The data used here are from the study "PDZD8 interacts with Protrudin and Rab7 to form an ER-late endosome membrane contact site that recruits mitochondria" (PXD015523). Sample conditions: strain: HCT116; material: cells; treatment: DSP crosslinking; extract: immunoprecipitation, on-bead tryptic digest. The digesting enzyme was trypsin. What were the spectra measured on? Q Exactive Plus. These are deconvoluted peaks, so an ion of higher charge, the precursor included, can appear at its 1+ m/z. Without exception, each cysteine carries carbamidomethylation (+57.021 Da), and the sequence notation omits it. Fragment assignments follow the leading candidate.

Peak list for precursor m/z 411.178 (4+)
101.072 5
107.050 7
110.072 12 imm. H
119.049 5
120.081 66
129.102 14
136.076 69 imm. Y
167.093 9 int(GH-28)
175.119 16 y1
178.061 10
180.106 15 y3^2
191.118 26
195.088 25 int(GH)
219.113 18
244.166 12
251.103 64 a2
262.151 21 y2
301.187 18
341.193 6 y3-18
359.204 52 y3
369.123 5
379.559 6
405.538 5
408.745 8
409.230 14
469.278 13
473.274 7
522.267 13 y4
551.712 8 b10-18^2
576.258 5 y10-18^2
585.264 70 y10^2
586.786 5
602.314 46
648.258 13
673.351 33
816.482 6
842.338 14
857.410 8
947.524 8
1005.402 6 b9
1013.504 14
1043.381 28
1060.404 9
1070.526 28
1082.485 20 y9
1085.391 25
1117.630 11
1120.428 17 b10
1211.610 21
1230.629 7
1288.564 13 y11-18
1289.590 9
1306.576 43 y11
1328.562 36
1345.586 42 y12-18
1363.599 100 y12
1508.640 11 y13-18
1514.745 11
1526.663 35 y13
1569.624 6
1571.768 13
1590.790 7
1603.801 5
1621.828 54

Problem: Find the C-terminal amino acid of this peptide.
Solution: R = arginine.

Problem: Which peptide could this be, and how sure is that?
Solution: DYGHSSSRDDYPSR
P(correct): 0.99